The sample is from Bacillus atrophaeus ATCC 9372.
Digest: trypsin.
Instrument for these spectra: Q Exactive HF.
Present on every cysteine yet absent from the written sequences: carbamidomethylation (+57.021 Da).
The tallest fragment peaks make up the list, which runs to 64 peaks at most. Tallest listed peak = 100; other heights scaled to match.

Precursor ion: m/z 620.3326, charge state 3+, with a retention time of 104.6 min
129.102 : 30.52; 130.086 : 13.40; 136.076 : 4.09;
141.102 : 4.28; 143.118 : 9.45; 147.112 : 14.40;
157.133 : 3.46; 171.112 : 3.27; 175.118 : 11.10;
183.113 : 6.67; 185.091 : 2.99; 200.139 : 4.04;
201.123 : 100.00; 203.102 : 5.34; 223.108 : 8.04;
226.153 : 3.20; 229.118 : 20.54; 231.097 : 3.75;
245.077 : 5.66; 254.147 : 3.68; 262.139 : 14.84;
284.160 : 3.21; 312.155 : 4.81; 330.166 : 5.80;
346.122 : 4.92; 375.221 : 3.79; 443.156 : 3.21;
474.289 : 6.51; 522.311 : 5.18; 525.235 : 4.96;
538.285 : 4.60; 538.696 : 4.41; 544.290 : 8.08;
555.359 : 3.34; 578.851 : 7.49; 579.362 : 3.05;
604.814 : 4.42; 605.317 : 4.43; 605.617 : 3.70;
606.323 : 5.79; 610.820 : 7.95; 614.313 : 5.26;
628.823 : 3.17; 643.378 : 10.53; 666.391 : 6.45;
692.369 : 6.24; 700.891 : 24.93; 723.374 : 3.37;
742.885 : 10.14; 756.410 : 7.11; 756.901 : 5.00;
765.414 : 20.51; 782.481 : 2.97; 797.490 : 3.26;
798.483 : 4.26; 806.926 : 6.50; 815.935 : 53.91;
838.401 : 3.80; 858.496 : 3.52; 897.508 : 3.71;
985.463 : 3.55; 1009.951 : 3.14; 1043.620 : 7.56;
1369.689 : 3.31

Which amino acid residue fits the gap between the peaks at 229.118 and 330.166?
The spacing comes out at 101.048. That corresponds to threonine (T), residue mass 101.048.

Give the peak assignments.
y1 at 147.11, y2 at 262.14, y3 at 375.22, y4 at 474.29, y7 at 858.50, y9 at 1043.62, y9^2 at 522.31, y10^2 at 578.85, y11^2 at 643.38, y12^2 at 700.89, y13^2 at 765.41, y14^2 at 815.94, y14^3 at 544.29, b2 at 229.12, b3 at 330.17, b13^2 at 742.89, y1-H2O at 129.10, y1-NH3 at 130.09, y12-NH3^2 at 692.37, y13-H2O^2 at 756.41, y13-NH3^2 at 756.90, y14-H2O^2 at 806.93, b3-H2O at 312.16, a2 at 201.12, internal LG-CO at 143.12, internal LG at 171.11, internal TE-CO at 203.10, internal TE at 231.10, internal ED at 245.08, internal TED at 346.12

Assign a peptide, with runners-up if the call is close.
  DLTEDELGKIRDVIDK	0.99